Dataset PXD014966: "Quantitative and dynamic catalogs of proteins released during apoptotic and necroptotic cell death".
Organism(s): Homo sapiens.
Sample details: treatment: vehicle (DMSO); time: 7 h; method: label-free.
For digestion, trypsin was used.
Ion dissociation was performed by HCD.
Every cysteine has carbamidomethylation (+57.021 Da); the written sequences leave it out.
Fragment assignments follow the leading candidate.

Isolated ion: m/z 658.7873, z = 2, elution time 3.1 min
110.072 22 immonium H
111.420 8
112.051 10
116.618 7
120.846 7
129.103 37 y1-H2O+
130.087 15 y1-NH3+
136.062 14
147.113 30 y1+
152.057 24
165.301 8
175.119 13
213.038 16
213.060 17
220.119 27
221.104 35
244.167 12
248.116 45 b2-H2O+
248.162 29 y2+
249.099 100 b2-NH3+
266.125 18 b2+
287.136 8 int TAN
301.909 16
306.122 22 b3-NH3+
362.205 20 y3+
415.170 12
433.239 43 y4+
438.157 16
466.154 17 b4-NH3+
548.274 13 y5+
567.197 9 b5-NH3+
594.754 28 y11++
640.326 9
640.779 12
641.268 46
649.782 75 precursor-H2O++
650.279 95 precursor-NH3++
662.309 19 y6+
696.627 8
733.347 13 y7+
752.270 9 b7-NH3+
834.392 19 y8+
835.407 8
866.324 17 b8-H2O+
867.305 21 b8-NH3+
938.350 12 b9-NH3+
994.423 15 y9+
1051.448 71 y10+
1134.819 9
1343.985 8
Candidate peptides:
1. QHGCTANDANTK (prob. 0.99)
Modified residues: only the fixed ones; Elemental formula: C50H81N19O21S; Explained intensity: 70%; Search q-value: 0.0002; From protein: ADP-ribosylation factor GTPase-activating protein 2 (ARFGAP2, Q8N6H7); Location: 94-105